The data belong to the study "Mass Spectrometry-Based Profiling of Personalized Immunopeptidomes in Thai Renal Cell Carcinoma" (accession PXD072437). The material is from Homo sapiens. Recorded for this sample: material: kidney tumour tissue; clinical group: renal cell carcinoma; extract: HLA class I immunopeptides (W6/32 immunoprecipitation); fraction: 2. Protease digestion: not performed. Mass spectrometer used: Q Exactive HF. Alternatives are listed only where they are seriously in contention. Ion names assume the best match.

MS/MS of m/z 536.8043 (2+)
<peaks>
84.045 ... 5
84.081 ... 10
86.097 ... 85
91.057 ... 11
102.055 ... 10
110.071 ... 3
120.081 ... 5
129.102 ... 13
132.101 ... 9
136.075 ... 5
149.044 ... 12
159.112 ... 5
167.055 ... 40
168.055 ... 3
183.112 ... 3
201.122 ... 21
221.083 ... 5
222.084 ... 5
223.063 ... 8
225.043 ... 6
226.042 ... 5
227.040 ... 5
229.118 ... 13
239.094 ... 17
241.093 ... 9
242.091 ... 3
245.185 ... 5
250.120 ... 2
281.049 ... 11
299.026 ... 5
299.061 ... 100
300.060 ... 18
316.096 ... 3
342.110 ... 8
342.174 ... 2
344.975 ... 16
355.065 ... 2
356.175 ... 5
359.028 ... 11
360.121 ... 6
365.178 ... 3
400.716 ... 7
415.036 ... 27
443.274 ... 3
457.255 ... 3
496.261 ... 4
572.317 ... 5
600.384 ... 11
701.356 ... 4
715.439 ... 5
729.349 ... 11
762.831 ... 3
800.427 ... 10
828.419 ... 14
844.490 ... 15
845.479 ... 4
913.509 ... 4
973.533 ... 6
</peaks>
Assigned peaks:
132.101	y1
245.185	y2
715.439	y6
844.490	y7
973.533	y8
229.118	b2
729.349	b6
365.178	b6++
828.419	b7
356.175	b6-H2O++
201.122	a2
701.356	a6
800.427	a7
84.045	immonium E-H2O
86.097	immonium L/I
102.055	immonium E
Best hit: VEEQRSVIL (99%)
Chemical formula: C46H81N13O16
Calculated mass: 1071.5924 Da
Mass error: +1.5 ppm
Backbone bonds with an ion: 6 of 8
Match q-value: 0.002
Source protein: Oxysterol-binding protein-related protein 11 (OSBPL11, Q9BXB4)
Neutral mass: 1071.594 Da